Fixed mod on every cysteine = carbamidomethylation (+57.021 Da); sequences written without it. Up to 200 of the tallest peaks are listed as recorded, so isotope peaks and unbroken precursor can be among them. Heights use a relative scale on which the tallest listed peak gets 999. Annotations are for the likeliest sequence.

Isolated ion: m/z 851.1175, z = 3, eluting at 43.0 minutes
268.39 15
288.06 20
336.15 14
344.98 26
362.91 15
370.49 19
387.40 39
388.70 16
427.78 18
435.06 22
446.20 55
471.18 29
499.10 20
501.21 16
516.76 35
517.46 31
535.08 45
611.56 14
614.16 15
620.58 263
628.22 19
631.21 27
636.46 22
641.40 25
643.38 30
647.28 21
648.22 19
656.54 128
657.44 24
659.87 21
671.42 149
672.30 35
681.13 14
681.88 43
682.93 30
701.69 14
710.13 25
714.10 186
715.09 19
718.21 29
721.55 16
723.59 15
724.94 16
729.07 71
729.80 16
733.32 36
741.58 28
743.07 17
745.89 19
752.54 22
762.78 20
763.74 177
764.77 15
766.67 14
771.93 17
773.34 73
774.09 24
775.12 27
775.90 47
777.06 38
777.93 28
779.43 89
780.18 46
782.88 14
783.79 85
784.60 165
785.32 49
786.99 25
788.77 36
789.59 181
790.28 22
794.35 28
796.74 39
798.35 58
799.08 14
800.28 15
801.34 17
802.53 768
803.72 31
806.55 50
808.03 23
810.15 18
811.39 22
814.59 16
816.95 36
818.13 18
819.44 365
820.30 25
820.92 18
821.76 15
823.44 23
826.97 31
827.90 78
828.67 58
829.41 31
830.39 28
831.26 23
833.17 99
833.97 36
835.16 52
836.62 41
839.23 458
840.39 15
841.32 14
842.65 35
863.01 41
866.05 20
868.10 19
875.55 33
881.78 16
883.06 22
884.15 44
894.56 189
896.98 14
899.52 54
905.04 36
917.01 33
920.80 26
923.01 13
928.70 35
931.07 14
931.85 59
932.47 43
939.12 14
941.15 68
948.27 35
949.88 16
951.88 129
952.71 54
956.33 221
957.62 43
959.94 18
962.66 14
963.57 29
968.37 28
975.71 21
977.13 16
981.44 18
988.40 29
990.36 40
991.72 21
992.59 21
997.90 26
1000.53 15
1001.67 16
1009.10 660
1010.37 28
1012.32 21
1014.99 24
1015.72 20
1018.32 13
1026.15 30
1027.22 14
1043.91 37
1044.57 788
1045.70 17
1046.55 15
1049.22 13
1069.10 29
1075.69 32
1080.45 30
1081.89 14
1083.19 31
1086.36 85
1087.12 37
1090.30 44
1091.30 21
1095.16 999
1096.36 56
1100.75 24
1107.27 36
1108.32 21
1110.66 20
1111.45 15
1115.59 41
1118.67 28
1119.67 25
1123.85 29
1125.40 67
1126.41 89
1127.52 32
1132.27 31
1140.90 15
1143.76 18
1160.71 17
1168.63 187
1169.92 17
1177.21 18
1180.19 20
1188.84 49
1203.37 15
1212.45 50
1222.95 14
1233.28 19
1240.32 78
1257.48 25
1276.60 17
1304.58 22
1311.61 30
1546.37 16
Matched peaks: 535.08 b_6; 620.58 b_12^2; 656.54 y_13^2; 671.42 y_6; 672.30 y_6 M+1; 714.10 y_14^2; 763.74 y_15^2; 779.43 y_22^3; 784.60 y_7; 789.59 b_16-H2O^2 or b_16-NH3^2; 802.53 y_23-H2O^3; 894.56 y_17^2; 951.88 y_18^2; 956.33 y_9; 1009.10 y_19^2; 1044.57 y_20^2; 1086.36 y_21-NH3^2 or y_21-H2O^2; 1095.16 y_21^2; 1125.40 b_11; 1126.41 y_11; 1127.52 y_11 M+1; 1168.63 y_22^2; 1240.32 b_12; 1311.61 y_13
Peptide: AGSFTANDVYVDGKGIGDIGNIVLR (very high, 99%)
Modified residues: none | Elemental formula: C112H179N31O37 | Bonds covered: 13 of 24 | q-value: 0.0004 | Source protein: Ribonuclease J (rnj, A0A2T5IRA8) | Species: Trichococcus patagoniensis | Order taken from the database: A1-S3, V9-Y10, G13-K14, G15-I16, G17-D18, G20-R25

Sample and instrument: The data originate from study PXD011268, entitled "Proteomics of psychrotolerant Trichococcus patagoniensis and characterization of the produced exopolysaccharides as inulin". Taxonomy: Trichococcus patagoniensis. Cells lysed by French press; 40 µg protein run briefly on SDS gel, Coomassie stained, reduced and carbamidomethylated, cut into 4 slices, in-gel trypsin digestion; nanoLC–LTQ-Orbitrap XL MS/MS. Sample conditions: strain: DSM 18806T; material: cells; treatment: growth at 0 °C; extract: French press lysate, in-gel tryptic digest; fraction: gel slice b. For digestion, trypsin was used. Fragmentation type: CID. Fragment m/z values are accurate only to about 0.5.